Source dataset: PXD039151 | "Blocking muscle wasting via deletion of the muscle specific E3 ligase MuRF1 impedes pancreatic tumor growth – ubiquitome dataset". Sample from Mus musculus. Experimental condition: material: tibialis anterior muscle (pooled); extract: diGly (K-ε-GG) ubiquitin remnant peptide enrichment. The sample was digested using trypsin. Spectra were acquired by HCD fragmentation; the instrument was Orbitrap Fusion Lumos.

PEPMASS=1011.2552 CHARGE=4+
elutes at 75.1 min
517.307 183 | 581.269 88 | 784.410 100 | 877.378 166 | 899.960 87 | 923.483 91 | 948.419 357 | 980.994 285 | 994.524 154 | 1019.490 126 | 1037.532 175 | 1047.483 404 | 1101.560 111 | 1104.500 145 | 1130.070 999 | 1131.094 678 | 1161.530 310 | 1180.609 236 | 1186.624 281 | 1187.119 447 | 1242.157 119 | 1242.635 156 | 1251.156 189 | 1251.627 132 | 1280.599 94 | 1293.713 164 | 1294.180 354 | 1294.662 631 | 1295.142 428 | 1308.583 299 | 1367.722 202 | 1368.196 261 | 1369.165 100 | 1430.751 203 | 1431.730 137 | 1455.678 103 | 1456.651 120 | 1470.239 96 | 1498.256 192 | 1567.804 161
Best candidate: FRQDSNEAVGGFFSQIGQLYMVHHLWAYKDLQTR
Confidence: 0.99
PTMs: none
Formula: C184H269N51O51S
Calculated mass: 4040.9744 Da
Intensity explained: 68%
Bonds covered: 19 of 33
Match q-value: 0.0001
Protein match: Glioblastoma amplified sequence (Nipsnap2, Q7TMG8)
Taxon: Mus musculus
Measured neutral mass: 4040.992 Da
Residues whose order the peaks leave open: F1-E7, S14-Q15, Y20-V22, Y28-D30, L31-R34
Fragment assignments:
517.307 183 y4+ | 581.269 88 b11++ | 784.410 100 y12++ | 877.378 166 b7+ | 899.960 87 unassigned | 923.483 91 y7+ | 948.419 357 b8+ | 980.994 285 y15++ | 994.524 154 y8+ | 1019.490 126 a9+ | 1037.532 175 y16++ | 1047.483 404 b9+ | 1101.560 111 y17++ | 1104.500 145 b10+ | 1130.070 999 y18++ | 1131.094 678 unassigned | 1161.530 310 b11+ | 1180.609 236 y9+ | 1186.624 281 y19++ | 1187.119 447 y19++ iso1 | 1242.157 119 y20-NH3++ | 1242.635 156 unassigned | 1251.156 189 unassigned | 1251.627 132 unassigned | 1280.599 94 a12+ | 1293.713 164 y10+ | 1294.180 354 y21++ | 1294.662 631 unassigned | 1295.142 428 unassigned | 1308.583 299 b12+ | 1367.722 202 y22++ | 1368.196 261 unassigned | 1369.165 100 unassigned | 1430.751 203 y11+ | 1431.730 137 unassigned | 1455.678 103 b13+ | 1456.651 120 unassigned | 1470.239 96 unassigned | 1498.256 192 y25++ | 1567.804 161 y12+